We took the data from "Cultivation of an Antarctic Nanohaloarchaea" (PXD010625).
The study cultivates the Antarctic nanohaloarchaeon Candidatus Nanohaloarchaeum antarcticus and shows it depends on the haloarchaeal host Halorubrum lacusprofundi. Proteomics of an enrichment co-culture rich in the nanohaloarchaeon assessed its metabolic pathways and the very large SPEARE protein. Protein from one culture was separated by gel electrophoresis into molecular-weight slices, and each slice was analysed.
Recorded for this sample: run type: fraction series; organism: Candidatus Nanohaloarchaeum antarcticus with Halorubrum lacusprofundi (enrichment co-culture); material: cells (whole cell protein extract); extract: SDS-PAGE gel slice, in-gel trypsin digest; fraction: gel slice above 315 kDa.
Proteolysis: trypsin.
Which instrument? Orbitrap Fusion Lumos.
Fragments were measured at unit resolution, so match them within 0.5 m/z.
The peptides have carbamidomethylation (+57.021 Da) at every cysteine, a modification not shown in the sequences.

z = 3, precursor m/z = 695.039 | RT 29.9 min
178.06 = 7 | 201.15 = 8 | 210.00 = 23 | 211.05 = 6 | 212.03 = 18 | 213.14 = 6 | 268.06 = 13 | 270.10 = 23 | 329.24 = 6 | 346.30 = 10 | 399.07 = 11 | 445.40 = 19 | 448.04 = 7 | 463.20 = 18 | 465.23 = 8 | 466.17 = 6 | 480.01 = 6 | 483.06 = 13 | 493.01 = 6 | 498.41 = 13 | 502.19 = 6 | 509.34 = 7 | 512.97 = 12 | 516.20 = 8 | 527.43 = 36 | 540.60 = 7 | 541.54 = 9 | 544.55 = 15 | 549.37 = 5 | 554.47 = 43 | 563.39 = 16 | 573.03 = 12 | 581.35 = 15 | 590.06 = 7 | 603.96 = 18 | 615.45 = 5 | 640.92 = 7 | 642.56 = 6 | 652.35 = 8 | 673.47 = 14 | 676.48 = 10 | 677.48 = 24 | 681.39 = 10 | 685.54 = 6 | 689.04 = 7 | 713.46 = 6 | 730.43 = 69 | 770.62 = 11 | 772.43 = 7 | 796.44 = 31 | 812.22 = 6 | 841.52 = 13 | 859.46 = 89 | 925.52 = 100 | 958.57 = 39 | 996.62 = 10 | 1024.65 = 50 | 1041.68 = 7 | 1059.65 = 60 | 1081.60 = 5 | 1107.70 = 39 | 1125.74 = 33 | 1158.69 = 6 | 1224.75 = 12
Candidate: VRGLTPGDEVTVEGEVVQAK, 0.99
Elemental formula: C89H151N25O32
Bonds covered: 12 of 19
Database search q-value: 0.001
Neutral mass: 2082.095 Da
Order not fixed by the main ion series: V1-T5, P6-G7, Q18-K20
Peaks accounted for: 346.30 (y(3)), 445.40 (y(4)), 544.55 (y(5)), 673.47 (y(6)), 859.46 (y(8)), 958.57 (y(9)), 480.01 (y(9)^2+), 1059.65 (y(10)), 1158.69 (y(11)), 527.43 (b(5)), 681.39 (b(7)), 796.44 (b(8)), 399.07 (b(8)^2+), 925.52 (b(9)), 463.20 (b(9)^2+), 1024.65 (b(10)), 512.97 (b(10)^2+), 1125.74 (b(11)), 563.39 (b(11)^2+), 1224.75 (b(12)), 677.48 (b(13)^2+), 770.62 (b(15)^2+), 201.15 (y(2)-17), 329.24 (y(3)-17), 713.46 (y(7)-17), 841.52 (y(8)-18), 1041.68 (y(10)-18), 509.34 (b(5)-18), 1107.70 (b(11)-18), 554.47 (b(11)-18^2+), 603.96 (b(12)-18^2+), 730.43 (y(7) or y(14)^2+)